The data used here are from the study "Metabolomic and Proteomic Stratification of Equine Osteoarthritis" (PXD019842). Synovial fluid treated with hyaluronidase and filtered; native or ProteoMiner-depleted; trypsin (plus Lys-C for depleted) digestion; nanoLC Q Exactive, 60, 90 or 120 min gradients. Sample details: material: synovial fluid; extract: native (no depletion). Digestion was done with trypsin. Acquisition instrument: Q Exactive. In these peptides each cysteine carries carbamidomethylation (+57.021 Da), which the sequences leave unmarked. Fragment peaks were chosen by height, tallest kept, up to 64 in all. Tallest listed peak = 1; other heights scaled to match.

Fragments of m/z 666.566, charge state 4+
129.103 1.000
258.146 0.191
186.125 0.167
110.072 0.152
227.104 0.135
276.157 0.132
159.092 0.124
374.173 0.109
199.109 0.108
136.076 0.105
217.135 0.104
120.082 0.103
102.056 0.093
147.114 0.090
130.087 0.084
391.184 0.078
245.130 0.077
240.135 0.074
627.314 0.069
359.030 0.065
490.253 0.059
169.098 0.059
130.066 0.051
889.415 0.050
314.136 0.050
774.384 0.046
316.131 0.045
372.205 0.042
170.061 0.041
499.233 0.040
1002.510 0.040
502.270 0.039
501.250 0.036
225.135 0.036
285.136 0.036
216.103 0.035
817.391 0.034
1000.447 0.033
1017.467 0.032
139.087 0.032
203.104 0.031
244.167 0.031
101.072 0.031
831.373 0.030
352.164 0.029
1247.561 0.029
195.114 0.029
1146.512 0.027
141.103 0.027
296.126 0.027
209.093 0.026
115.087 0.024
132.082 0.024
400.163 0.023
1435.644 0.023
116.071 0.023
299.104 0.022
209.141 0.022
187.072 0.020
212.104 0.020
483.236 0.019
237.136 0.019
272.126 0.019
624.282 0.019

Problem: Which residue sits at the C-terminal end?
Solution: Residue: lysine (K).

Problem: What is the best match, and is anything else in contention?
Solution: GKWEKPFEPESTTEQDFHVDEK (0.99)

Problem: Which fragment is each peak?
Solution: imm. Q = 101.072, imm. E = 102.056, imm. H = 110.072, imm. F = 120.082, y1-18 = 129.103, y1-17 = 130.087, y1 = 147.114, imm. W = 159.092, b2-17 = 169.098, b2 = 186.125, y2-18 = 258.146, y2 = 276.157, internal PES-18 = 296.126, internal PES = 314.136, internal HVD = 352.164, b3 = 372.205, internal PFE = 374.173, y3 = 391.184, internal DFH = 400.163, b4-18 = 483.236, y4 = 490.253, internal DFHV = 499.233, b4 = 501.250, internal EKPF = 502.270, y10(2+) = 624.282, y5 = 627.314, y6 = 774.384, y14(2+) = 831.373, y7 = 889.415, y8-17 = 1000.447, b8 = 1002.510, y8 = 1017.467, y9 = 1146.512, y10 = 1247.561, y12 = 1435.644

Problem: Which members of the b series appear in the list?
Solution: b2, b3, b4 and b8.

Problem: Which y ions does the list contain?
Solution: y1, y2, y3, y4, y5, y6, y7, y8, y9, y10, y12 and y14.

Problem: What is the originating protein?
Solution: Serpin family A member 1 (SERPINA1, A0A5F5PRE7), residues 219 to 240 (not unique: other genes encoding it, 8).

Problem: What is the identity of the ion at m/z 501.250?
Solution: The ion observed at m/z 501.250 is b4. It represents the first 4 residues (GKWE), charge 1+.